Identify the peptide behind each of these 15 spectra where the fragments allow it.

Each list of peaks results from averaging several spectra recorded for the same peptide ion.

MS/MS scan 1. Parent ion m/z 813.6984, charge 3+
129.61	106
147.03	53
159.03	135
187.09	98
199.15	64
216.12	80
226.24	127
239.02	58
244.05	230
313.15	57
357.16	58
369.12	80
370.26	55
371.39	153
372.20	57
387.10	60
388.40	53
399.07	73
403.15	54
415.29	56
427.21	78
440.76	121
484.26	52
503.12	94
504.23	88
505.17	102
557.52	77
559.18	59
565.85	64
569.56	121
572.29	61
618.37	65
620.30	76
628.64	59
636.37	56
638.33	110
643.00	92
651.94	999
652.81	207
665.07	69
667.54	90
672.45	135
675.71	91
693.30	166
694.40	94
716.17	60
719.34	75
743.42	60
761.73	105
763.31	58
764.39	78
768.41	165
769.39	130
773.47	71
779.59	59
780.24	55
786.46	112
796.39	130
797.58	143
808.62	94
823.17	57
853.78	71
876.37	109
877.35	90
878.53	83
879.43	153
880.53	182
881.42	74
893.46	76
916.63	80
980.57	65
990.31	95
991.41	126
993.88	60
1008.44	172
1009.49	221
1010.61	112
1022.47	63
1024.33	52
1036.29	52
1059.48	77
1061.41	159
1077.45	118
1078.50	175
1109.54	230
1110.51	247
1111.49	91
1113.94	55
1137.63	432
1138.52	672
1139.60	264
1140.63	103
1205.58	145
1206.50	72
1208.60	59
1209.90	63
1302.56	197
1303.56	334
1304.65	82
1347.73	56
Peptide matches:
1. DVRPPAGWEEPGASNNSGDN(deam)GSPK - 85%
2. DVRPPAGWEEPGASNN(deam)SGDNGSPK - 15%
The fragments leave the site open.
Calculated mass: 2438.0735 Da; Residues whose order the peaks leave open: D1-R3, P4-A6, G12-A13, N16-D19, G21-S22
Peaks accounted for for the first candidate: 147.03 [y1]; 159.03 [Imm-W]; 187.09 [a2]; 244.05 [y2]; 313.15 [y3-H2O]; 371.39 [b3]; 388.40 [y4]; 503.12 [y5]; 569.56 [b10 2+]; 636.37 [b6]; 643.00 [y14-H2O 2+]; 651.94 [y14 2+]; 693.30 [b7]; 694.40 [b7 M+1]; 876.37 [y9]; 879.43 [b8]; 990.31 [y10]; 991.41 [b9-NH3]; 1008.44 [b9]; 1059.48 [y11-H2O]; 1077.45 [y11]; 1109.54 [a10]; 1137.63 [b10]; 1205.58 [y13]; 1206.50 [y13 M+1]; 1302.56 [y14]

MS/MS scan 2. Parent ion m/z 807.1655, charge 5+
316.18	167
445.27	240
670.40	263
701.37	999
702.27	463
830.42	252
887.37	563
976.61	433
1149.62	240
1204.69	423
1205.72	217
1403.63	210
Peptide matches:
1. FDTAAMSIGALSPEAHEALAEAMNSIGGNSNSGEGGEDPAR - 60%
Peaks accounted for: 701.37 [y7]; 702.27 [y7 M+1]; 830.42 [y8]; 887.37 [y9]; 1403.63 [y15]

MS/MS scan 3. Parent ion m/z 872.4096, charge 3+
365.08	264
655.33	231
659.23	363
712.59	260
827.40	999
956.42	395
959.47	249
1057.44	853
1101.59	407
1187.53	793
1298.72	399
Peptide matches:
1. DAN(deam)GINSN(deam)ATSASLQLTQSIFDMSK - 25%
2. DAN(deam)GIN(deam)SNATSASLQLTQSIFDMSK - 15%
3. DAN(deam)GINSNATSASLQLTQ(deam)SIFDMSK - 5%
4. DANGIN(deam)SN(deam)ATSASLQLTQSIFDMSK - 5%
The fragments leave the site open.
Peaks accounted for for the first candidate: 365.08 [y3]; 655.33 [b7-H2O]; 827.40 [y7]; 1187.53 [b13-H2O]

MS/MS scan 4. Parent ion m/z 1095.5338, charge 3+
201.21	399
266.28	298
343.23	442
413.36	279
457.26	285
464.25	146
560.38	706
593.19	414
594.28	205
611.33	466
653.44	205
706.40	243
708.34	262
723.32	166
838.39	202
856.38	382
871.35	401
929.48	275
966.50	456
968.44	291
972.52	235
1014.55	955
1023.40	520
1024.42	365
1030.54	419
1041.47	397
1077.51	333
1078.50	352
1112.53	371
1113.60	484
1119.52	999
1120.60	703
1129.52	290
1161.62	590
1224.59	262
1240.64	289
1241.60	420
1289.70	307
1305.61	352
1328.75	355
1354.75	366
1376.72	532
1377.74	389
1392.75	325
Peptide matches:
1. EAEGSHIM(ox)LGAQNVDLNLSGAFTGETSAAML(+6)K - 85%
Calculated mass: 3283.5796 Da; Residues whose order the peaks leave open: E1-A2, E3-H6, I7-M8, L9-G10, V14-L18, G20-A21, E25-M30, L31-K32
Peaks accounted for: 201.21 [b2]; 266.28 [y2]; 457.26 [y9 2+]; 611.33 [b6]; 706.40 [b7-H2O]; 838.39 [y8-H2O]; 856.38 [y8]; 871.35 [b8]; 1014.55 [y10]; 1023.40 [y20 2+ or b10-H2O]; 1041.47 [b10]; 1112.53 [b11]; 1161.62 [y11]; 1240.64 [b12]; 1289.70 [y13]; 1354.75 [b13]; 1376.72 [y14]; 1377.74 [y14 M+1]

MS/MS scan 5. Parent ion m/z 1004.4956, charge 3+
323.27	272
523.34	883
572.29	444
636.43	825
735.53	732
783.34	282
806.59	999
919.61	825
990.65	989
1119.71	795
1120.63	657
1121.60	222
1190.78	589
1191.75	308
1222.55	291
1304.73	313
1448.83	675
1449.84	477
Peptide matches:
1. GM(ox)NTAVGDEGGYAPNLGSNAEAL(+6)AVIAEAVK - 60%
Peaks accounted for: 572.29 [b6-H2O]; 783.34 [y8-NH3]; 919.61 [y9]; 990.65 [y10]; 1119.71 [y11]; 1120.63 [y11 M+1]; 1190.78 [y12]; 1222.55 [b13-NH3]; 1304.73 [y13]; 1448.83 [y15]; 1449.84 [y15 M+1]

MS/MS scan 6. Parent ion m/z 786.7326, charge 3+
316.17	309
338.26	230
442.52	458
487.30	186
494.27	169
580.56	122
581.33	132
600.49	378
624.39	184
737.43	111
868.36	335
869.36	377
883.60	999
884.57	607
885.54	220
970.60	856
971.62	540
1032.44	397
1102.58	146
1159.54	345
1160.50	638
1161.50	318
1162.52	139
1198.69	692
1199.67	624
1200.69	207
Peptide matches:
1. GN(deam)DMISHLYQPMSPSVLNLIK - 75%
2. GNDMISHLYQPMSPSVLN(deam)LIK - 15%
The fragments leave the site open.
Peaks accounted for for the first candidate: 442.52 [y8 2+]; 487.30 [y4]; 580.56 [b10 2+ or y15 3+]; 600.49 [y5]; 869.36 [b8]; 883.60 [y8]; 884.57 [y8 M+1]; 970.60 [y9]; 971.62 [y9 M+1]; 1032.44 [b9]; 1160.50 [b10]; 1161.50 [b10 M+1]; 1198.69 [y11]; 1199.67 [y11 M+1]

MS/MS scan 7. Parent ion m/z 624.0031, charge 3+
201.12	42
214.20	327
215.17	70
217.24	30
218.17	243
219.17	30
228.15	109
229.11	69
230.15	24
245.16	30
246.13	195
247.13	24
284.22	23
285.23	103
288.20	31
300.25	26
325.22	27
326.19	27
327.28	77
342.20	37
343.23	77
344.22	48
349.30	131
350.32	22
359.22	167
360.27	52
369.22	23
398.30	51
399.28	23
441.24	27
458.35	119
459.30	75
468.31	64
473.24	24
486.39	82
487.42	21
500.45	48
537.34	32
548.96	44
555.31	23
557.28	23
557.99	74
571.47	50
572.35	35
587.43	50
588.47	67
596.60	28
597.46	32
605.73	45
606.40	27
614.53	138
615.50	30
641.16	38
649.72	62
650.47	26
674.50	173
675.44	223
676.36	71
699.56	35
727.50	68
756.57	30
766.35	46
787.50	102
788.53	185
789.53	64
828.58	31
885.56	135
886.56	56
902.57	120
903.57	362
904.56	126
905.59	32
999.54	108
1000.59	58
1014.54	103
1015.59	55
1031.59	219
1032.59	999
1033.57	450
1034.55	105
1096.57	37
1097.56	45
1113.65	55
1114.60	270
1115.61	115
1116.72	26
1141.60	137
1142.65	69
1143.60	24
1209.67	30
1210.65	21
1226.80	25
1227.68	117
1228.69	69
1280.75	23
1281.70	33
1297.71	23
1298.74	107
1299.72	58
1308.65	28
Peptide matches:
1. NMINVALNN(deam)GTL(+6)QHPVK - 75%
2. NMINVALN(deam)NGTL(+6)QHPVK - 20%
The fragments leave the site open.
Peaks accounted for for the first candidate: 218.17 [a2]; 228.15 [b2-H2O or y2-H2O]; 246.13 [b2 or y2]; 325.22 [y3-H2O]; 326.19 [y3-NH3]; 342.20 [b3-NH3]; 343.23 [y3]; 359.22 [b3]; 360.27 [b3 M+1]; 473.24 [b4]; 555.31 [b5-NH3]; 557.99 [y10 2+]; 614.53 [y11 2+]; 699.56 [y13 2+]; 727.50 [y6]; 828.58 [y7]; 885.56 [y8]; 886.56 [y8 M+1]; 1014.54 [a10]; 1114.60 [y10]; 1115.61 [y10 M+1]; 1227.68 [y11]; 1228.69 [y11 M+1]; 1298.74 [y12]; 1299.72 [y12 M+1]

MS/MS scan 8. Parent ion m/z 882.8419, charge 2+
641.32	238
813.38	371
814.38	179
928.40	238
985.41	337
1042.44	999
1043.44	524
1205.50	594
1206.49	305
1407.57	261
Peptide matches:
1. GN(deam)GENSYGGN(deam)GDMTYAR - 60%
2. GNGEN(deam)SYGGN(deam)GDMTYAR - 30%
The fragments leave the site open.
Peaks accounted for for the first candidate: 641.32 [y5]; 813.38 [y7]; 814.38 [y7 M+1]; 928.40 [y8]; 985.41 [y9]; 1042.44 [y10]; 1043.44 [y10 M+1]; 1205.50 [y11]; 1206.49 [y11 M+1]

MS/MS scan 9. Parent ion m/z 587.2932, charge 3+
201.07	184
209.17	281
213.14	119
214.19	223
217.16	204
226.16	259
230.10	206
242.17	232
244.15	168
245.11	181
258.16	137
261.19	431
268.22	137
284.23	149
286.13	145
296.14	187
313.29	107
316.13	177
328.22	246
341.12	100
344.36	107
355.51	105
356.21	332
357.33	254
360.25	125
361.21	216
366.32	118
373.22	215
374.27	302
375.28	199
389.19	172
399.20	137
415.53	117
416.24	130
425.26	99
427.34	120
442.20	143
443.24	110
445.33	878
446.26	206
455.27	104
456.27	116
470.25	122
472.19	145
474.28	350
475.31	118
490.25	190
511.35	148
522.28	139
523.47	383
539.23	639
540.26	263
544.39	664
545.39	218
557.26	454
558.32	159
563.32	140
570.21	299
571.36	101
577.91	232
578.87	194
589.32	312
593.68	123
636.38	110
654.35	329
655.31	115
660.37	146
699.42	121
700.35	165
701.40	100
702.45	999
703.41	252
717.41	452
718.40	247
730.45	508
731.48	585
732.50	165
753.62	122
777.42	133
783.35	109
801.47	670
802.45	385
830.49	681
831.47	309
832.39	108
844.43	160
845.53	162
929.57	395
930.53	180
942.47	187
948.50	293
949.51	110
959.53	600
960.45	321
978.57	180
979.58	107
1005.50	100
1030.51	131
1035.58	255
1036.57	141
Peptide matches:
1. QLAEDPFNN(deam)WVALNK - 60%
2. QLAEDPFN(deam)NWVALNK - 40%
The fragments leave the site open.
Peaks accounted for for the first candidate: 214.19 [a2]; 242.17 [b2]; 244.15 [y2-NH3]; 261.19 [y2]; 313.29 [b3]; 356.21 [y3-H2O]; 374.27 [y3]; 425.26 [b4-NH3]; 427.34 [y4-H2O]; 442.20 [b4]; 445.33 [y4]; 446.26 [y4 M+1]; 539.23 [b5-H2O]; 544.39 [y5]; 545.39 [y5 M+1]; 557.26 [b5]; 558.32 [b5 M+1]; 654.35 [b6]; 655.31 [b6 M+1]; 730.45 [y6]; 801.47 [b7]; 802.45 [b7 M+1]; 845.53 [y7]; 959.53 [y8]; 960.45 [y8 M+1]; 1030.51 [b9]

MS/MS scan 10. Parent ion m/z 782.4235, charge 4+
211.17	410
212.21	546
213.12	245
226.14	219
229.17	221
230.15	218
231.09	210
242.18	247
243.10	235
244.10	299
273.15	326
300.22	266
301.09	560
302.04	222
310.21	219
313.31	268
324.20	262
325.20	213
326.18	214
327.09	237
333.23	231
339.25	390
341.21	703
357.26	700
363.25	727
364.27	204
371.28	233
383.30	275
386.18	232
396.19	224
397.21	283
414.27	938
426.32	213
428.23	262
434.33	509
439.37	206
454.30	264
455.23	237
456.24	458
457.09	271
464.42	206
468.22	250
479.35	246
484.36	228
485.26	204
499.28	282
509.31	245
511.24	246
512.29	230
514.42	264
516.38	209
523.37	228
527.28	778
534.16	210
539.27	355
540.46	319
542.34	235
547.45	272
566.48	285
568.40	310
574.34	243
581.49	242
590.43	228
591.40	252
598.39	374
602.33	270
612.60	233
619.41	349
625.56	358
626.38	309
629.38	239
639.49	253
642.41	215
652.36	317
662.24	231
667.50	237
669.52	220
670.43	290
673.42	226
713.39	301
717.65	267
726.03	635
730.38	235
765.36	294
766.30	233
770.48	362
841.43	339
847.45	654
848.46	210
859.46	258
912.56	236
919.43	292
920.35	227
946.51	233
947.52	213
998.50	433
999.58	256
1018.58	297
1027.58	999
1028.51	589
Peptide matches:
1. AKL(+6)DANLKDFEAQLASTETQVGNELAPL(+6)K - 90%
Calculated mass: 3125.6647 Da; Residues whose order the peaks leave open: A1-N6, L7-Q13, L14-Q20, G22-E24, L25-A26, P27-K29
Peaks accounted for: 310.21 [b6 2+]; 363.25 [y3]; 364.27 [y3 M+1]; 434.33 [y4 or b4]; 547.45 [y5]; 591.40 [a6]; 602.33 [b6-NH3]; 619.41 [b6]; 726.03 [b13 2+]; 847.45 [y8]; 848.46 [y8 M+1]; 946.51 [y9]

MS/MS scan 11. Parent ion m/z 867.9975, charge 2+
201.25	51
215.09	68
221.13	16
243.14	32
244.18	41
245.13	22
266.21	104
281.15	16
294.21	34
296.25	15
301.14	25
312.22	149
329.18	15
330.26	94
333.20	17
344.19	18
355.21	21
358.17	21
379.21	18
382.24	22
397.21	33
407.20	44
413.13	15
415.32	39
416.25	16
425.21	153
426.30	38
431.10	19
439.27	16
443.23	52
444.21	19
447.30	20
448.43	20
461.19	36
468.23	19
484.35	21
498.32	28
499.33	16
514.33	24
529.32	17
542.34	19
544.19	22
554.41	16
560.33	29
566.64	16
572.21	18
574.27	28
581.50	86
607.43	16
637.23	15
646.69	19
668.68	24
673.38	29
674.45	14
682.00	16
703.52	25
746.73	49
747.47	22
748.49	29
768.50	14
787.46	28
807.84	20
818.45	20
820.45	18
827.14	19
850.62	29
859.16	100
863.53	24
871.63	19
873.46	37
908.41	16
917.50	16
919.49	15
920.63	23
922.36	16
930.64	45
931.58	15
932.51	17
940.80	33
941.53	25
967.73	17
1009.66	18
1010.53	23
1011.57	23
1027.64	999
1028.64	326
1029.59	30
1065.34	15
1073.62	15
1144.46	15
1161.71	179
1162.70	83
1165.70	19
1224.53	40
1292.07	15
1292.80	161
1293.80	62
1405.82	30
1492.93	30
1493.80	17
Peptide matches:
1. EISLMKPGSL(+6)LINASR - 98%
Calculated mass: 1733.9805 Da; Residues whose order the peaks leave open: E1-I2, K6-L10, N13-R16
Peaks accounted for: 215.09 [a2]; 243.14 [b2]; 244.18 [y2-H2O]; 312.22 [b3-H2O]; 330.26 [b3]; 415.32 [a4]; 425.21 [b4-H2O]; 426.30 [b4-H2O M+1]; 443.23 [b4]; 444.21 [b4 M+1]; 447.30 [y4]; 560.33 [y5]; 574.27 [b5]; 581.50 [y11 2+]; 673.38 [y6]; 703.52 [y13 2+]; 859.16 [precursor-H2O 2+]; 1161.71 [y11]; 1162.70 [y11 M+1]; 1292.80 [y12]; 1293.80 [y12 M+1]; 1405.82 [y13]; 1492.93 [y14]; 1493.80 [y14 M+1]

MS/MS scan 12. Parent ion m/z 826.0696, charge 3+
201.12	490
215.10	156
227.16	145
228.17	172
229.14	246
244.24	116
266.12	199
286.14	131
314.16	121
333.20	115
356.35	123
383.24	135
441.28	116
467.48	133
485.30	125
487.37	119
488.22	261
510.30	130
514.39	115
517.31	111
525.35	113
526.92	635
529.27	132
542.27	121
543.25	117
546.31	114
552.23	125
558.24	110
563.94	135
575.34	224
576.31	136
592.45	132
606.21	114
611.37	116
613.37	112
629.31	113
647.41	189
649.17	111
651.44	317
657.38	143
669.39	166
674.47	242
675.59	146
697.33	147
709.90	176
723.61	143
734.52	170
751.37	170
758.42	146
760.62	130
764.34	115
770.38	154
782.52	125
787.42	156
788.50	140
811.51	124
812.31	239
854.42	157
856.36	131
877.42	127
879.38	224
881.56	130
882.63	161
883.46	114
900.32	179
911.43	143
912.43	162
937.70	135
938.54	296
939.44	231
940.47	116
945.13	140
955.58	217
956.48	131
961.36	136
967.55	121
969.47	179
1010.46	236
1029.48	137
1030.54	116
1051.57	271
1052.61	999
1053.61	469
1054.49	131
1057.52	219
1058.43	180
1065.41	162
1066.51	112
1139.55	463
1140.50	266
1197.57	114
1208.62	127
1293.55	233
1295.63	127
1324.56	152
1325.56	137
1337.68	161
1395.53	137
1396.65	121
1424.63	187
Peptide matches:
1. N(deam)IVDGNHQMEPGMPESFNVL(+6)LK - 65%
2. NIVDGN(deam)HQMEPGMPESFNVL(+6)LK - 25%
The fragments leave the site open.
Peaks accounted for for the first candidate: 201.12 [a2]; 229.14 [b2]; 526.92 [y9 2+]; 592.45 [y5]; 647.41 [b12 2+]; 669.39 [y12 2+]; 751.37 [b7]; 879.38 [b8]; 938.54 [y8-NH3]; 955.58 [y8]; 956.48 [y8 M+1]; 1010.46 [b9]; 1052.61 [y9]; 1053.61 [y9 M+1]; 1139.55 [b10]; 1140.50 [b10 M+1]; 1293.55 [b12]; 1337.68 [y12]; 1424.63 [b13]

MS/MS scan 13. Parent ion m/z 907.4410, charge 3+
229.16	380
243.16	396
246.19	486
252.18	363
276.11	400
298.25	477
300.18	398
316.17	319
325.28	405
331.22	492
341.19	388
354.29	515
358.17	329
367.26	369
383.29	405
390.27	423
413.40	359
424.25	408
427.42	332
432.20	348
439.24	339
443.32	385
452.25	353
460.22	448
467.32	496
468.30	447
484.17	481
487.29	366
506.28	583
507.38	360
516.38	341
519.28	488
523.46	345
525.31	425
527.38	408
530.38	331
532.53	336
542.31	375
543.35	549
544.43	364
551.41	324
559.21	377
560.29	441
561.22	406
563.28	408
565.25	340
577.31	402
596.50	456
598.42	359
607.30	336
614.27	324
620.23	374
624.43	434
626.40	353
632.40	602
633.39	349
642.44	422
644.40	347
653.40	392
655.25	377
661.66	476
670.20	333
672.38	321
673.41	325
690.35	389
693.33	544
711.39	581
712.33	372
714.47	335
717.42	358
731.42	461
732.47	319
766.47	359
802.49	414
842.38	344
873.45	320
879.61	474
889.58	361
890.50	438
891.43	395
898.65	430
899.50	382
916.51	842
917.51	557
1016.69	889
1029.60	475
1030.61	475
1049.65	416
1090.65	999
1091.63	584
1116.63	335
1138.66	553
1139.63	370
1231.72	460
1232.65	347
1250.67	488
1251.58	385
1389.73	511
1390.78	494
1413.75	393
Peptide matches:
1. EN(deam)NFALPAVN(deam)C(cam)VGTDSINAVLETAAK - 55%
2. ENN(deam)FALPAVN(deam)C(cam)VGTDSINAVLETAAK - 35%
3. EN(deam)NFALPAVNC(cam)VGTDSIN(deam)AVLETAAK - 5%
The fragments leave the site open.
Peaks accounted for for the first candidate: 331.22 [a3]; 390.27 [y4]; 506.28 [b4]; 519.28 [y5]; 577.31 [b5]; 632.40 [y6]; 690.35 [b6]; 731.42 [y7]; 802.49 [y8]; 916.51 [y9]; 917.51 [y9 M+1]; 1029.60 [y10]; 1116.63 [y11]; 1231.72 [y12]; 1232.65 [y12 M+1]; 1389.73 [y14]; 1390.78 [y14 M+1]

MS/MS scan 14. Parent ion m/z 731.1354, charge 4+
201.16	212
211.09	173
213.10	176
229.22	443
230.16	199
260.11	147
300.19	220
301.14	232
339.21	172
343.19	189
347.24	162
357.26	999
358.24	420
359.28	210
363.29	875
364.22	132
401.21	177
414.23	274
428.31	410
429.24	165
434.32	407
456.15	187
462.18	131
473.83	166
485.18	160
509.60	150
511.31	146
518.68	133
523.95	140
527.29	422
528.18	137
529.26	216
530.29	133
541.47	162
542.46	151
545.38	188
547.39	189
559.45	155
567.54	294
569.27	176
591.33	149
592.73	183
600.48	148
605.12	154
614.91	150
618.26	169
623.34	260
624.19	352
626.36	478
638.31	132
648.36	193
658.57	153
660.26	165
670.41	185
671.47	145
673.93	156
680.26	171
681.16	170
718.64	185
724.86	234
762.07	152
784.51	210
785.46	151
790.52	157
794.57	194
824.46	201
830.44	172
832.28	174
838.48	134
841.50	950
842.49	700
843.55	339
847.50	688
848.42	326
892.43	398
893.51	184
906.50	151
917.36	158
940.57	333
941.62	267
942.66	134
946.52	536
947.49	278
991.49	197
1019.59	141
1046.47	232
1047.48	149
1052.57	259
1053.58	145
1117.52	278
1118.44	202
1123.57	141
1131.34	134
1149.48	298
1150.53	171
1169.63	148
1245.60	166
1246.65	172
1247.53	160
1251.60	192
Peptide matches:
1. LDANLKDFEAQLASTETQVGNEL(+6)APLK - 99%
Calculated mass: 2920.5125 Da; Residues whose order the peaks leave open: L1-D2, K6-E9, L12-Q18, L26-K27
Peaks accounted for: 201.16 [a2]; 211.09 [b2-H2O]; 229.22 [b2]; 260.11 [y2]; 300.19 [b3]; 339.21 [y3-H2O or y6 2+]; 357.26 [y3]; 414.23 [b4]; 428.31 [y4]; 429.24 [y4 M+1]; 523.95 [b9 2+]; 527.29 [b5]; 528.18 [b5 M+1]; 547.39 [y5]; 559.45 [b10 2+]; 623.34 [b11 2+]; 790.52 [y7]; 847.50 [y8]; 848.42 [y8 M+1]; 946.52 [y9]; 947.49 [y9 M+1]; 1046.47 [b9]; 1047.48 [b9 M+1]; 1117.52 [b10]; 1118.44 [b10 M+1]; 1123.57 [b21 2+]; 1245.60 [b11]

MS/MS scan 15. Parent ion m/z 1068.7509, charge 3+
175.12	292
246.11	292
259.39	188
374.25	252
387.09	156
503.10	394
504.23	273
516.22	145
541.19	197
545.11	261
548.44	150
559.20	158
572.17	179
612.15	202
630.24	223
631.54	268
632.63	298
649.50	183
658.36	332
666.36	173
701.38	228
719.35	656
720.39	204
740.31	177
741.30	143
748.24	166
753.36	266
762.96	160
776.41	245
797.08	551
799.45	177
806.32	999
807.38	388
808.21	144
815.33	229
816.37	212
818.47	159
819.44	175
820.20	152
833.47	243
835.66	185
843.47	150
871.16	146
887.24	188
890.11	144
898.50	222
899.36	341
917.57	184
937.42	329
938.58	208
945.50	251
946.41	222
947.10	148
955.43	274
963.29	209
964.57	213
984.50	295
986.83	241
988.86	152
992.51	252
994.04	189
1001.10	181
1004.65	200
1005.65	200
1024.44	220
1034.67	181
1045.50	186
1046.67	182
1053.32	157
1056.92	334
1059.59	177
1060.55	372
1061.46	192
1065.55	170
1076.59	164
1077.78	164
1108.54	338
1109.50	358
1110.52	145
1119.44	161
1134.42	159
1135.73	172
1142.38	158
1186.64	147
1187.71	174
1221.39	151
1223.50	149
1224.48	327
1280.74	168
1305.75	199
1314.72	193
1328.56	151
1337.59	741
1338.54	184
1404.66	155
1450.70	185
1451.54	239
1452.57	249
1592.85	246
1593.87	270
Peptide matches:
1. NASNDGSEGMLGAGTGM(ox)DAN(deam)GGN(deam)GNMSSEEQAR - 40%
2. NASNDGSEGMLGAGTGM(ox)DAN(deam)GGNGN(deam)MSSEEQAR - 20%
3. N(deam)ASNDGSEGMLGAGTGM(ox)DANGGN(deam)GNMSSEEQAR - 15%
4. N(deam)ASNDGSEGMLGAGTGM(ox)DANGGNGN(deam)MSSEEQAR - 5%
The fragments leave the site open.
Peaks accounted for for the first candidate: 175.12 [y1]; 246.11 [y2]; 374.25 [y3]; 387.09 [b4]; 503.10 [y4]; 541.19 [b6-H2O]; 559.20 [b6]; 701.38 [y6-H2O or b16-H2O 2+]; 719.35 [y6]; 720.39 [y6 M+1]; 806.32 [y7]; 807.38 [y7 M+1]; 815.33 [b9-NH3]; 937.42 [y8]; 938.58 [y8 M+1]; 1001.10 [y20 2+]; 1076.59 [b11]; 1108.54 [y10]; 1134.42 [b25 2+]; 1223.50 [y11]; 1337.59 [y13]; 1338.54 [y13 M+1]; 1452.57 [y14]

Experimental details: Organism: Escherichia coli. Dissociation method: HCD. Low-resolution MS/MS; allow 0.5 m/z on fragment masses.